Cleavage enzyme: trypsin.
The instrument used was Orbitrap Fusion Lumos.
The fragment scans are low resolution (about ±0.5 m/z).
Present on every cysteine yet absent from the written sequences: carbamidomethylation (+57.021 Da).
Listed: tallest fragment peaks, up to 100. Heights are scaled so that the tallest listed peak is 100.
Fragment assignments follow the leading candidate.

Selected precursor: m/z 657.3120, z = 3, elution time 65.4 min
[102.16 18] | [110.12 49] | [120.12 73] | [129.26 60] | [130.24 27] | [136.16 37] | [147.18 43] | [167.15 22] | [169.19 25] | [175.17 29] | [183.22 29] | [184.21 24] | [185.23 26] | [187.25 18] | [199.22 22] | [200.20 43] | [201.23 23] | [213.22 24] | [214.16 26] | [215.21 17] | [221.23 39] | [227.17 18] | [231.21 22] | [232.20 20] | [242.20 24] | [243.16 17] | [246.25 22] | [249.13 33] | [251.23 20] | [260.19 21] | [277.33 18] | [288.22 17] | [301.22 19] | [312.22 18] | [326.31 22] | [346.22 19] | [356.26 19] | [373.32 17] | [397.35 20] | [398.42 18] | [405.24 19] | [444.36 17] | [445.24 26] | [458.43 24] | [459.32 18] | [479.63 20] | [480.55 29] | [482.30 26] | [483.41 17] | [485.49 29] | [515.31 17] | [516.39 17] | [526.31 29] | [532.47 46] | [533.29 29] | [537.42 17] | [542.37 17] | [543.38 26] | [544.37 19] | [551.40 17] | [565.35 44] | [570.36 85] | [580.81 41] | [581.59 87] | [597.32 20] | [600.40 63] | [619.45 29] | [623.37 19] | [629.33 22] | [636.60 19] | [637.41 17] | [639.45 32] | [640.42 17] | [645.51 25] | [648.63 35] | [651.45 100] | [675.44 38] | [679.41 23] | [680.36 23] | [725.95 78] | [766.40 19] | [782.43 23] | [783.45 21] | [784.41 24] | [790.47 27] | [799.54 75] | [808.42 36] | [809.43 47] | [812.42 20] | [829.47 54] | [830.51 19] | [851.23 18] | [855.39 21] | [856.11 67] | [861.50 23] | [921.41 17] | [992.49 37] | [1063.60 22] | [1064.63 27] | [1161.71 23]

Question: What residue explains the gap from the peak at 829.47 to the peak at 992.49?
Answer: Gap 163.02: tyrosine (Y), residue mass 163.06.

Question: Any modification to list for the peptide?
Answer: Negative.

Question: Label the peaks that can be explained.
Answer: imm. H = 110.12 | imm. F = 120.12 | imm. Y = 136.16 | y1 = 175.17 | b2-H2O = 242.20 | b2 = 260.19 | b3 = 373.32 | y5-NH3 = 526.31 | y5 = 543.38 | y10++ = 565.35 | y6 = 600.40 | parent-H2O+++ = 651.45 | y12++ = 675.44 | y13++ = 725.95 | y14++ = 799.54 | y8 = 829.47 | y8 M+1 = 830.51 | y15++ = 856.11 | y16++ = 921.41 | y9 = 992.49

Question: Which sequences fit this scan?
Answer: QMLFTGYHYNDGPTAVR (99%)

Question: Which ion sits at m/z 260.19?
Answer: Ion b2 is the peak at m/z 260.19: the first 2 residues (QM), charge 1+.

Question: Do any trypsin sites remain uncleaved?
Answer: The peptide contains none.